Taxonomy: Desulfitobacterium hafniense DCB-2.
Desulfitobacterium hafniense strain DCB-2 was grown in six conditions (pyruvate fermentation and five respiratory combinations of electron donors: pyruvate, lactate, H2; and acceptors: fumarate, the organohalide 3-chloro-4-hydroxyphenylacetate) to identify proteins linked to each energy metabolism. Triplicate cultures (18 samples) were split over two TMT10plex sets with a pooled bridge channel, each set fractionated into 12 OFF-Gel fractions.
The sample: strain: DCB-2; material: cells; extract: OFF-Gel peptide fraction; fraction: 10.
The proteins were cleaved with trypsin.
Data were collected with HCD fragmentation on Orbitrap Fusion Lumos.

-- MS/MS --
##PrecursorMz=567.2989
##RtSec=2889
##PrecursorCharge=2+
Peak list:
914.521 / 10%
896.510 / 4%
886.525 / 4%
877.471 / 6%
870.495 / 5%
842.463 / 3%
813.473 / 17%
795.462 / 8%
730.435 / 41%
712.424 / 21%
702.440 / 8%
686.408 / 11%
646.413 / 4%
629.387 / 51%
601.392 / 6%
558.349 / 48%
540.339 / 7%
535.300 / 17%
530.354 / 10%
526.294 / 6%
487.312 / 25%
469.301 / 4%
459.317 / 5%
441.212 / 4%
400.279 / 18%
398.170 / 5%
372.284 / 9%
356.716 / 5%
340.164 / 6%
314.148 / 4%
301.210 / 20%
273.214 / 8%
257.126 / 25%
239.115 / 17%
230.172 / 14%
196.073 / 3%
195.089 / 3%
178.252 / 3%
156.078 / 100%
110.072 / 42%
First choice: (tmt)-AVSAATM(ox)TH, high
Formula: C44[13C]4H81N12[15N]O16S | Calculated monoisotopic mass: 1132.5749 Da | Share of listed intensity explained: 88% | Bond coverage: 8 of 8 | Source protein: non-specific serine/threonine protein kinase (Dhaf_3844, B8FS72) | Precursor neutral mass: 1132.583 Da
What each peak is: Imm-H 110.072, y1 156.078, whole tag 230.172, y2-H2O 239.115, y2 257.126, a1 273.214, b1 301.210, y3-CH4SO 340.164, a2 372.284, b2 400.279, y4-CH4SO 441.212, a3 459.317, b3-H2O 469.301, b3 487.312, a4 530.354, prec-CH4SO++ 535.300, b4-H2O 540.339, b4 558.349, a5 601.392, b5 629.387, a6 702.440, b6-H2O 712.424, b6 730.435, b7-CH4SO 813.473, b7 877.471, b8-CH4SO 914.521